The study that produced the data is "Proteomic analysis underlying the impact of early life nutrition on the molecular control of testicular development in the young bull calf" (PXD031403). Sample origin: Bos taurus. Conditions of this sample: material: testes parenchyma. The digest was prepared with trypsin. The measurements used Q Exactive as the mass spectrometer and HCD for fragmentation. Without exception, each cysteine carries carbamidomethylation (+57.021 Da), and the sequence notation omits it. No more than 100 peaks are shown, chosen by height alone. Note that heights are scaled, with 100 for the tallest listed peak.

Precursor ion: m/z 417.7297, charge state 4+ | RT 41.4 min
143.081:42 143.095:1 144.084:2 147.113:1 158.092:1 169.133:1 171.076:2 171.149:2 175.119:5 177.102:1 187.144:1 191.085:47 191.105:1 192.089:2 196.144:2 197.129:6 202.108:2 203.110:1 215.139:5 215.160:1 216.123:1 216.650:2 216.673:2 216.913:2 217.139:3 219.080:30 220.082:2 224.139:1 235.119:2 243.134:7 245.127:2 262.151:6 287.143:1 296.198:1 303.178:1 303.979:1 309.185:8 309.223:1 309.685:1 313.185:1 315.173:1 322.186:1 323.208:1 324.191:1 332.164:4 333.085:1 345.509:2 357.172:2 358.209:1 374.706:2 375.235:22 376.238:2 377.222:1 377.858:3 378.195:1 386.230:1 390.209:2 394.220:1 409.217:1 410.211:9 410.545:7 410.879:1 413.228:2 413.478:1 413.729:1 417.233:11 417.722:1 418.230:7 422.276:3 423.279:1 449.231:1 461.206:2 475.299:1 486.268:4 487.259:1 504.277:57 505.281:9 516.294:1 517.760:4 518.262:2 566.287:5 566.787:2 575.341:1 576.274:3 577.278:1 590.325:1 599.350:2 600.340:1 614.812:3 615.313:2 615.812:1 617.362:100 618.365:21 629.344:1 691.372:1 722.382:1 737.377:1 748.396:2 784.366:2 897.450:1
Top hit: QLVVPPHLAHGESGAR
Confidence: confident
Chemical formula: C73H118N24O21 | Calculated mass: 1666.8903 Da | Precursor error: -0.4 ppm | Explained intensity: 38% | Bond coverage: 10 of 15 | From protein: Peptidyl-prolyl cis-trans isomerase FKBP10 (FKBP10, Q2HJ89) | Position in protein: 454-469 | Taxon: Bos taurus | Residues the ladder does not order: Q1-V4, G11-E12, G14-A15
Explained peaks: 158.092 is y1-NH3, 175.119 is y1, 224.139 is b2-H2O, 296.198 is VVP internal, 303.178 is y3, 322.186 is HLA internal, 323.208 is b3-H2O, 324.191 is b3-NH3, 345.509 is y10+++, 357.172 is y7++, 377.222 is b7-H2O++, 377.858 is y11+++, 378.195 is y11+++ iso1, 386.230 is b7++, 390.209 is y4, 410.211 is y12+++, 410.545 is y12+++ iso1, 410.879 is y12+++ iso2, 413.228 is precursor-H2O++++, 413.478 is precursor-NH3++++, 413.729 is precursor-NH3++++ iso1, 422.276 is b4-H2O, 423.279 is b4-H2O iso1, 449.231 is y9++, 516.294 is PPHLA internal, 517.760 is y10++, 518.262 is y10++ iso1, 566.287 is y11++, 566.787 is y11++ iso1, 576.274 is y6, 577.278 is y6 iso1, 614.812 is y12++, 615.313 is y12++ iso1, 615.812 is y12++ iso2, 617.362 is b6-NH3, 618.365 is b6-NH3 iso1, 784.366 is y8, 897.450 is y9